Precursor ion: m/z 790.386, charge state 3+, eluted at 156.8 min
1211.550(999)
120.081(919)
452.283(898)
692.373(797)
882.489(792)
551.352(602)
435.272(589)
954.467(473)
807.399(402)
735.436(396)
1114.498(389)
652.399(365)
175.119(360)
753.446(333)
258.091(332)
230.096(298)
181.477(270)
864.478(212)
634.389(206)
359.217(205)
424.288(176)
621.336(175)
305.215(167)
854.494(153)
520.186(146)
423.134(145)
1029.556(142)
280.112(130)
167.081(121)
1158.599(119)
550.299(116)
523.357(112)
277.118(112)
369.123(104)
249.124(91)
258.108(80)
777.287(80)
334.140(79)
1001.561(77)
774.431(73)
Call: [TMTpro]-FVTTEFEPC[Carbamidomethyl]FDAADFIR [99%]
Molecular formula: C103[13C]7H158N22[15N]2O32S | Theoretical neutral mass: 2368.1370 Da
Assigned peaks:
120.081 immonium F
175.119 y1
230.096 internal-PC[Carbamidomethyl]-CO
249.124 internal-EF-CO
258.091 internal-PC[Carbamidomethyl]
258.108 internal-DAA
277.118 internal-EF
305.215 cleaved tag
334.140 internal-FDA
423.134 internal-C[Carbamidomethyl]FD
424.288 a1
435.272 y3
452.283 b1
520.186 internal-PC[Carbamidomethyl]FD
523.357 a2
550.299 y4
551.352 b2
621.336 y5
634.389 b3-H2O
652.399 b3
692.373 y6
735.436 b4-H2O
753.446 b4
807.399 y7
854.494 a5
864.478 b5-H2O
882.489 b5
954.467 y8
1001.561 a6
1029.556 b6
1114.498 y9
1158.599 b7
1211.550 y10

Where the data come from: Species in the dataset: Homo sapiens and Mus musculus. Sample conditions: run type: fraction series; material: hippocampus; tmt channels: wild type and Crbn knockout mice (4 each); fraction: 10. Protein cleavage by trypsin. Tandem mass spectra were obtained on Orbitrap Eclipse by means of HCD fragmentation.